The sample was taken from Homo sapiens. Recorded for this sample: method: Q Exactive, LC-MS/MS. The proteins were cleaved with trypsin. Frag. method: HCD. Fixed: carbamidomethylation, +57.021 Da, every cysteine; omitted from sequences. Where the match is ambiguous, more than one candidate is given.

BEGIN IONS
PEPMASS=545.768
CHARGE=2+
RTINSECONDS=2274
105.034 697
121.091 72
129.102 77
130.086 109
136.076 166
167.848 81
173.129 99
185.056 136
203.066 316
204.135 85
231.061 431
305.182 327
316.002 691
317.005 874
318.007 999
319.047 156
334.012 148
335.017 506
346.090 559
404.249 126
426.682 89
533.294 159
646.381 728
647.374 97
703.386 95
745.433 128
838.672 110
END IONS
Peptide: DDDVIEVTGK
Confidence in the match: secure, 99%
Bond coverage: 7 of 9; Source protein: Helicase ARIP4 (RAD54L2, Q9Y4B4); Location: 1458-1467; Species: Homo sapiens; Neutral mass: 1089.521 Da
Annotation: y1-H2O+ 129.10; y1-NH3+ 130.09; a2+ 203.07; y2+ 204.14; b2+ 231.06; y3+ 305.18; b3+ 346.09; y4+ 404.25; y5+ 533.29; y6+ 646.38; y7+ 745.43